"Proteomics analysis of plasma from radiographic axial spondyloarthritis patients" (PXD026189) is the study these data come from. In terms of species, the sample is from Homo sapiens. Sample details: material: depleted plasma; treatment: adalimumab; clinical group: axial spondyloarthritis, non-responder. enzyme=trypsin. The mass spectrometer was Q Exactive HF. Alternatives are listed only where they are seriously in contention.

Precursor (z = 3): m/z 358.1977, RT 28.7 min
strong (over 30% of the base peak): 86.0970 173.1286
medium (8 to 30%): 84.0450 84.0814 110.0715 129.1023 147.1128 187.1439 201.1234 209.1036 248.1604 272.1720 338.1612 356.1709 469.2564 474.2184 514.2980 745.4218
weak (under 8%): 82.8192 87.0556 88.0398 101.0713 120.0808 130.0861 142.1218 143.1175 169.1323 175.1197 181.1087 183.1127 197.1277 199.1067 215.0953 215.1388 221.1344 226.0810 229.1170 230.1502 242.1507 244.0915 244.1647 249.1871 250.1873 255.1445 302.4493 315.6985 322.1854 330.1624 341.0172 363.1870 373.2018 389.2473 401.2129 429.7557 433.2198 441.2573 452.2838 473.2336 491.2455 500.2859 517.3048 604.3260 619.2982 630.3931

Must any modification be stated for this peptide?
No.

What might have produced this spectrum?
HAFILQDTK
Certainty: very strong, 99%

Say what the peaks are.
Imm-Q-NH3 84.05
Imm-K-NH3 84.08
Imm-L/I 86.10
Imm-D 88.04
Imm-Q 101.07
Imm-H 110.07
Imm-F 120.08
y1-H2O 129.10
y1-NH3 130.09
y1 147.11
a2 181.11
b2 209.10
y2-H2O 230.15
int LQ 242.15
int QD 244.09
y2 248.16
b3-H2O 338.16
b3 356.17
y3 363.19
a4 441.26
b4 469.26
y4-H2O 473.23
y4-NH3 474.22
y4 491.25
y5 604.33

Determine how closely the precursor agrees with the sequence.
Since the calculated m/z is 358.1977, the error works out to 0.0 ppm.